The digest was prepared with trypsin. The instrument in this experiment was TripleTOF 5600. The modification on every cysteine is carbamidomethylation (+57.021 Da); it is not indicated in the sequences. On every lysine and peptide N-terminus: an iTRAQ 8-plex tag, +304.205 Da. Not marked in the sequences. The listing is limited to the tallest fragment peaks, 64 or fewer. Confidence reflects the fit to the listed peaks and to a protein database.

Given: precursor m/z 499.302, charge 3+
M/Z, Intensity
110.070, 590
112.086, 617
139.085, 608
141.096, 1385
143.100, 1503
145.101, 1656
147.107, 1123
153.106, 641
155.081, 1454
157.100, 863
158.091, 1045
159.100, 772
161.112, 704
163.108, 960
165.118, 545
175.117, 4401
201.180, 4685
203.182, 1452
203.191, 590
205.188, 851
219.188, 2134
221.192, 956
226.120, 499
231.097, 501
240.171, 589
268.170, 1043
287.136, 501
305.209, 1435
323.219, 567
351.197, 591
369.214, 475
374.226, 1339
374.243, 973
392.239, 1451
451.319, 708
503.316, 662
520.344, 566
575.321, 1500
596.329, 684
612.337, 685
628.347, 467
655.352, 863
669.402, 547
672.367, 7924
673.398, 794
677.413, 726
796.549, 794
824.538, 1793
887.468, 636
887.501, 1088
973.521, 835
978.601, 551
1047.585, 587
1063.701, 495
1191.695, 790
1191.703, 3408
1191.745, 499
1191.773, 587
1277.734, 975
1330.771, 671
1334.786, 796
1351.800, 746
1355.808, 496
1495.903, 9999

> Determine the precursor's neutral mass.
1494.884 Da, i.e. (m/z − 1.00728) × 3.

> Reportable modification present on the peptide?
None.

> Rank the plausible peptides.
SKPGLTER
Certainty: 99%

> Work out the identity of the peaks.
672.367 y6; 175.117 y1; 824.538 b2; 575.321 y5; 392.239 b1; 305.209 whole tag; 158.091 y1-NH3; 655.352 y6-NH3; 796.549 a2; 112.086 imm. R-NH3; 978.601 b4; 287.136 y2-NH3

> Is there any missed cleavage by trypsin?
No missed sites.

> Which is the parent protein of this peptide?
Lysine--tRNA ligase (Ahy_A01g001534, A0A445ENV4), residues 533 to 540; the same sequence is also encoded elsewhere (other genes: 1).

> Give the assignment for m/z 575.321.
The ion observed at m/z 575.321 is y5. It represents the last 5 residues (GLTER), charge 1+.